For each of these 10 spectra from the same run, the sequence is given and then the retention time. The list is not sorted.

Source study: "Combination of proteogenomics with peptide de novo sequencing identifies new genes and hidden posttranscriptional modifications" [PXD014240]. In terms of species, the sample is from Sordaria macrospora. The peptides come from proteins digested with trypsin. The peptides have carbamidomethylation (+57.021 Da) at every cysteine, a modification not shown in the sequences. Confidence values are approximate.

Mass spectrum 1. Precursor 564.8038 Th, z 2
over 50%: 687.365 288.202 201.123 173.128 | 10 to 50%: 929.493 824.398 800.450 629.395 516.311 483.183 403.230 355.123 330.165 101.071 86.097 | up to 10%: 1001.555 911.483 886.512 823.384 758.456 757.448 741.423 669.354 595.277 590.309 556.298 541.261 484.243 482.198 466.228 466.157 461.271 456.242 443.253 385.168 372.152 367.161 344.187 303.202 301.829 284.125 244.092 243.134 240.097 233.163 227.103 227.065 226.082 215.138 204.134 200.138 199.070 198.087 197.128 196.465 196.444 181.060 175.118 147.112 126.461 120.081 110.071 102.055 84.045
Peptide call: QDQQIIDLR, probability 99%
Interpreted peaks: y1 (175.118); y2 (288.202); y3 (403.230); y4 (516.311); y5 (629.395); y6 (757.448); y7^2 (443.253); b2 (244.092); b3 (372.152); b2-18 (226.082); b2-17 (227.065); b3-17 (355.123); b4-18 (482.198); b4-17 (483.183); b5-18 (595.277); b7-18 (823.384); a1 (101.071); parent-17^2 (556.298); immonium Q-17 (84.045); immonium L/I (86.097)
Looks chimeric with: SLEIPEGTVGK, 2+, precursor 565.31. Ions: y1 (147.112); b2 (201.123); y2 (204.134); y3 (303.202); b3 (330.165); y5 (461.271); y6 (590.309); y7 (687.365); y8 (800.450); y9 (929.493)
Elution time: 38.5 minutes

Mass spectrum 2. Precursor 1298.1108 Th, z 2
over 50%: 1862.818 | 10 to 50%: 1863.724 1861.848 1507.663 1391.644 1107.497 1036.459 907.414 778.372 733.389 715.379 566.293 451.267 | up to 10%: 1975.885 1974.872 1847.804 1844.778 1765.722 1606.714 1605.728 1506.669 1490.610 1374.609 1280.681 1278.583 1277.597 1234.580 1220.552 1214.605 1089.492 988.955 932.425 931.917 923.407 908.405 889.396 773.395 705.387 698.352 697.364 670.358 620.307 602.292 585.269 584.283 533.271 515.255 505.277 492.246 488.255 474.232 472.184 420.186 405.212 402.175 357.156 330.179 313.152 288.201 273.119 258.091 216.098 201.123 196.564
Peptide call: SLFGSQLPCVDNGLAEEPDDYLR, probability 99%
Interpreted peaks: y2 (288.201); y3 (451.267); y4 (566.293); y6 (778.372); y7 (907.414); y8 (1036.459); y9 (1107.497); y11 (1277.597); y12 (1391.644); y13 (1506.669); y14 (1605.728); y16 (1862.818); y16^2 (931.917); y17 (1975.885); b2 (201.123); b4 (405.212); b5 (492.246); b6 (620.307); b7 (733.389); y7-18 (889.396); y9-18 (1089.492); y12-17 (1374.609); y16-17^2 (923.407); b3-18 (330.179); b5-18 (474.232); b6-18 (602.292); b7-18 (715.379); a7 (705.387); internal-SQ (216.098); internal-PC (258.091); internal-GSQ (273.119); internal-PCV (357.156); internal-FGSQ (420.186); internal-PCVD (472.184); y13 iso1 (1507.663)
Elution time: 84.4 minutes

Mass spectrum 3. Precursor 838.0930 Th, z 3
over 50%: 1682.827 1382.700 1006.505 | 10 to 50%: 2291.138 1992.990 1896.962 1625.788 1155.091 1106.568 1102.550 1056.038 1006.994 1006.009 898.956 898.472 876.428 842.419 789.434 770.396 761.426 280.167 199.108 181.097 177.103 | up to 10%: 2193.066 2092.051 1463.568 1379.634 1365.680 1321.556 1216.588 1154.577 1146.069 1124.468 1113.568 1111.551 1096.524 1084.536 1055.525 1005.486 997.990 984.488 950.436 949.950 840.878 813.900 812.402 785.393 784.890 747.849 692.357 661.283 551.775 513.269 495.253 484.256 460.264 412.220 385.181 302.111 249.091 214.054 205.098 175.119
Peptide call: GFPTVNTLGGWPTAPSVGTPDRER, probability 99%
Interpreted peaks: y1 (175.119); y3 (460.264); y10 (1113.568); y13 (1382.700); y14^2 (784.890); y15 (1625.788); y17^2 (898.472); y18 (1896.962); y19^2 (1006.009); y20^2 (1055.525); y22^2 (1154.577); b2 (205.098); b17 (1682.827); y7-18 (812.402); y10-17 (1096.524); y13-17 (1365.680); y19-18 (1992.990); y20-18 (2092.051); y21-18 (2193.066); y22-17 (2291.138); y22-17^2 (1146.069); b4-18 (385.181); b5-18 (484.256); a2 (177.103); internal-PT-18 (181.097); internal-PT (199.108); internal-PTVN (412.220); internal-PTVNT (513.269)
Elution time: 67.7 minutes

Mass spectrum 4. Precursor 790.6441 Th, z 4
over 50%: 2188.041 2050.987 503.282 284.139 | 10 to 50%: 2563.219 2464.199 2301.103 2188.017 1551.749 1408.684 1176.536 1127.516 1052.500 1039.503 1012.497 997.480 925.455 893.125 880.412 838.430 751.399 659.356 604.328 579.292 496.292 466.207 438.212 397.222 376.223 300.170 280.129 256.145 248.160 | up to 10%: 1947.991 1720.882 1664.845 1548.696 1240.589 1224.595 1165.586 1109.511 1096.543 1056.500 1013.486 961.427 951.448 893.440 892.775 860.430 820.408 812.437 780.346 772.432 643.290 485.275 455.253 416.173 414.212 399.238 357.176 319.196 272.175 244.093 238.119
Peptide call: EAPWLVYIHGGAWRDPAIDSSSFTPSATK, probability 99%
Interpreted peaks: y2 (248.160); y3 (319.196); y5 (503.282); y6 (604.328); y7 (751.399); y8 (838.430); y9 (925.455); y10 (1012.497); y11 (1127.516); y12 (1240.589); y14 (1408.684); y19^2 (997.480); y20 (2050.987); y21 (2188.041); y22 (2301.103); y23 (2464.199); y24 (2563.219); y25^3 (892.775); y5-18 (485.275); y8-18 (820.408); y11-18 (1109.511); b3-18 (280.129); b4-18 (466.207); b5-18 (579.292); internal-PW-28 (256.145); internal-WL-28 (272.175); internal-PW (284.139); internal-WL (300.170); internal-TPSA (357.176); internal-LVY (376.223); internal-PWL (397.222); internal-WLV (399.238); internal-YIH (414.212); internal-PWLV (496.292); internal-PWLVY (659.356); internal-PWLVYI (772.432)
Elution time: 77.8 minutes

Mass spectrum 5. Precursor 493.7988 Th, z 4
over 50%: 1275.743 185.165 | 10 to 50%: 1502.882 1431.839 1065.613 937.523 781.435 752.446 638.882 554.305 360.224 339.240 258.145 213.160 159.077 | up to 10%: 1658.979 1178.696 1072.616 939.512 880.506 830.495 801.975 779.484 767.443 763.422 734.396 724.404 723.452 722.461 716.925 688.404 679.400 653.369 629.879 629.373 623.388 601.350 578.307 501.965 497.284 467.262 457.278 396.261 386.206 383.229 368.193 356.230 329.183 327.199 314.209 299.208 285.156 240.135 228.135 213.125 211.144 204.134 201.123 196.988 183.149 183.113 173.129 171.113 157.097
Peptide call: IVTGVAGVPLKGVGAVGHGVGK, probability 99%
Interpreted peaks: y2 (204.134); y4 (360.224); y5 (497.284); y6 (554.305); y7 (653.369); y8 (724.404); y9 (781.435); y10 (880.506); y11 (937.523); y12 (1065.613); y13 (1178.696); y14 (1275.743); y16 (1431.839); y17 (1502.882); y19 (1658.979); b2 (213.160); b3 (314.209); y14-17^2 (629.879); y15-17^2 (679.400); a2 (185.165); internal-GV (157.097); internal-TG (159.077); internal-VA (171.113); internal-VT-28 (173.129); internal-VT-18 (183.113); internal-PL-28 (183.149); internal-VT (201.123); internal-PL (211.144); internal-GVA (228.135); internal-VTG-18 (240.135); internal-VTG (258.145); internal-GVAG (285.156); internal-LKG (299.208); internal-TGVA (329.183); internal-PLK (339.240); internal-PLKG (396.261)
Elution time: 43.3 minutes

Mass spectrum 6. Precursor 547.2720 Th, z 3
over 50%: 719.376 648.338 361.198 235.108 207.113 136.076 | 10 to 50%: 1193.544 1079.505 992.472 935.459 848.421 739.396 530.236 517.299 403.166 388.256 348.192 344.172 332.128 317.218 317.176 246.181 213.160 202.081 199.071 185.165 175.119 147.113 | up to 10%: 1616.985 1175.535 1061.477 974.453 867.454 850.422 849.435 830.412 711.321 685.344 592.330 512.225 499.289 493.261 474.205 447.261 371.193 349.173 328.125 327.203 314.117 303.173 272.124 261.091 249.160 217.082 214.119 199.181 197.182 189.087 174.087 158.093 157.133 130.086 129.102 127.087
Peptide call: AYIVNSGSEAMEAAVK, probability 99%
Interpreted peaks: y1 (147.113); y2 (246.181); y3 (317.218); y4 (388.256); y5 (517.299); y7 (719.376); y8 (848.421); y9 (935.459); y11 (1079.505); y12 (1193.544); b2 (235.108); b3 (348.192); b4 (447.261); b6 (648.338); b10 (992.472); y1-18 (129.102); y1-17 (130.086); y5-18 (499.289); y8-18 (830.412); y12-18 (1175.535); b10-18 (974.453); a2 (207.113); internal-NS-28 (174.087); internal-IV-28 (185.165); internal-SE-28 (189.087); internal-SE-18 (199.071); internal-NS (202.081); internal-IV (213.160); internal-VN (214.119); internal-SE (217.082); internal-ME (261.091); internal-EAA (272.124); internal-EAM-18 (314.117); internal-IVN (327.203); internal-EAM (332.128); internal-EAAV (371.193); internal-AMEA (403.166); immonium Y (136.076)
Elution time: 44.4 minutes

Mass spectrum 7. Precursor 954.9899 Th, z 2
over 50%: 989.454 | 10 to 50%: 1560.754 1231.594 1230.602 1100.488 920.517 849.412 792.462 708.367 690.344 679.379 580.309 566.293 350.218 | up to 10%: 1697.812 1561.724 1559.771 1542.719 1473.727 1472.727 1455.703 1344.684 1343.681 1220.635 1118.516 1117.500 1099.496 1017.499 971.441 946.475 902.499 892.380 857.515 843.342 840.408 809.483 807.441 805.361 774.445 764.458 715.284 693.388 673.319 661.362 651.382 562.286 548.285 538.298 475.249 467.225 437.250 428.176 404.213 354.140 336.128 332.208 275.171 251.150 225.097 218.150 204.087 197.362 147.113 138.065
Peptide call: VLHSELLQPSDQSAEGAK, probability 99%
Interpreted peaks: y1 (147.113); y2 (218.150); y3 (275.171); y4 (404.213); y5 (475.249); y6 (562.286); y7 (690.344); y8 (805.361); y10 (989.454); y11 (1117.500); y12 (1230.602); y13 (1343.681); y14 (1472.727); y15 (1559.771); b3 (350.218); b4 (437.250); b5 (566.293); b6 (679.379); b7 (792.462); b8 (920.517); y7-17 (673.319); y10-18 (971.441); y11-18 (1099.496); y11-17 (1100.488); y14-17 (1455.703); y15-17 (1542.719); y16-17^2 (840.408); b3-18 (332.208); b5-18 (548.285); b6-18 (661.362); b7-18 (774.445); b8-18 (902.499); a5 (538.298); a6 (651.382); parent-17^2 (946.475); internal-HS (225.097); internal-LH (251.150); internal-HSE-18 (336.128); internal-HSE (354.140); internal-QPSD (428.176); internal-LHSE (467.225); y13 iso1 (1344.684)
Elution time: 29.7 minutes

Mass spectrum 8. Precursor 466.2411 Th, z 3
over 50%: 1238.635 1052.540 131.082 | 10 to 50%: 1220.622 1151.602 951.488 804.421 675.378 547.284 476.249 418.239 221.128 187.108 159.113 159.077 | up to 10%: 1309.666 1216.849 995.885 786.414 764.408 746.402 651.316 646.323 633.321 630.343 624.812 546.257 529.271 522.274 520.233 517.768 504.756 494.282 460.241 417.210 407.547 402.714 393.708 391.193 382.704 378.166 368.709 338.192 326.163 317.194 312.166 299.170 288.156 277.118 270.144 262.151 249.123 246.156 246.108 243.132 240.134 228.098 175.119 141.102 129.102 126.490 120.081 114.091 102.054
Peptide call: SASVTFEKETAAR, probability 99%
Interpreted peaks: y1 (175.119); y2 (246.156); y3 (317.194); y4 (418.239); y5 (547.284); y6 (675.378); y6^2 (338.192); y7 (804.421); y7^2 (402.714); y8 (951.488); y8^2 (476.249); y9 (1052.540); y10 (1151.602); y11 (1238.635); y12 (1309.666); b2 (159.077); b3 (246.108); y5-18 (529.271); y7-18 (786.414); y7-18^2 (393.708); y9-18^2 (517.768); y11-18 (1220.622); b3-18 (228.098); a2 (131.082); parent-18^3 (460.241); internal-SV-28 (159.113); internal-SV (187.108); internal-TF-28 (221.128); internal-TF (249.123); internal-SVT-18 (270.144); internal-FE (277.118); internal-SVT (288.156); internal-TFE (378.166); immonium E (102.054); immonium F (120.081)
Elution time: 13.6 minutes

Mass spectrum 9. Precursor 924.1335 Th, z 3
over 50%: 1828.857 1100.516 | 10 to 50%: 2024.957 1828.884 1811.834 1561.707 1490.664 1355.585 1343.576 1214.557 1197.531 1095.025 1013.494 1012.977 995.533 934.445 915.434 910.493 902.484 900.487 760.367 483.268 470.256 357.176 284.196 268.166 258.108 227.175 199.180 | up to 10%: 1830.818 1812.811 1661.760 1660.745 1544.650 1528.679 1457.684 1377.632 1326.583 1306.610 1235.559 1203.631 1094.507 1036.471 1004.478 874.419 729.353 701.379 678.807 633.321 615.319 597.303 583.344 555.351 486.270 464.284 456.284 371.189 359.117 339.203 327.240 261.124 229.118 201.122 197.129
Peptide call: LLGAEVYPVPAVAFENPENYNHQAK, probability 99%
Interpreted peaks: y4 (483.268); y5 (597.303); y6 (760.367); y7 (874.419); y9 (1100.516); y10 (1214.557); y11 (1343.576); y12 (1490.664); y13 (1561.707); y14 (1660.745); y16 (1828.857); y18 (2024.957); y18^2 (1012.977); y19^2 (1094.507); b2 (227.175); b3 (284.196); b6 (583.344); y2-17 (201.122); y10-17 (1197.531); y11-17 (1326.583); y13-17 (1544.650); y16-17 (1811.834); y18-17^2 (1004.478); a2 (199.180); a6 (555.351); internal-PV (197.129); internal-EV (229.118); internal-GAE (258.108); internal-YP (261.124); internal-VPA (268.166); internal-PAVA (339.203); internal-GAEV (357.176); internal-LGAE (371.189); internal-PVPAV (464.284); internal-PAVAF (486.270)
Elution time: 71.8 minutes

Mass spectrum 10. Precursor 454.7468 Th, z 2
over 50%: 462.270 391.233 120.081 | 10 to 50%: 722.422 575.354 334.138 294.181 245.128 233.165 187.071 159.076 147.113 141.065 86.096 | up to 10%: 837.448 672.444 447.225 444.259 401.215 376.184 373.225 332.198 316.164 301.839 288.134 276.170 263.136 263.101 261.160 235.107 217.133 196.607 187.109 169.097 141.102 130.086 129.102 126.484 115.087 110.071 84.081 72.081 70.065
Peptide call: ADFLAPFK, probability 99%
Interpreted peaks: y1 (147.113); y2 (294.181); y3 (391.233); y4 (462.270); y5 (575.354); y6 (722.422); y7 (837.448); b2 (187.071); b3 (334.138); b4 (447.225); y1-18 (129.102); y1-17 (130.086); y2-18 (276.170); y3-18 (373.225); y4-18 (444.259); a2 (159.076); internal-AP-28 (141.102); internal-AP (169.097); internal-PF-28 (217.133); internal-FL-28 (233.165); internal-DF-28 (235.107); internal-PF (245.128); internal-FL (261.160); internal-DF (263.101); internal-APF (316.164); internal-FLA (332.198); internal-DFL (376.184); immonium P (70.065); immonium K-17 (84.081); immonium L/I (86.096); immonium F (120.081)
Elution time: 58.0 minutes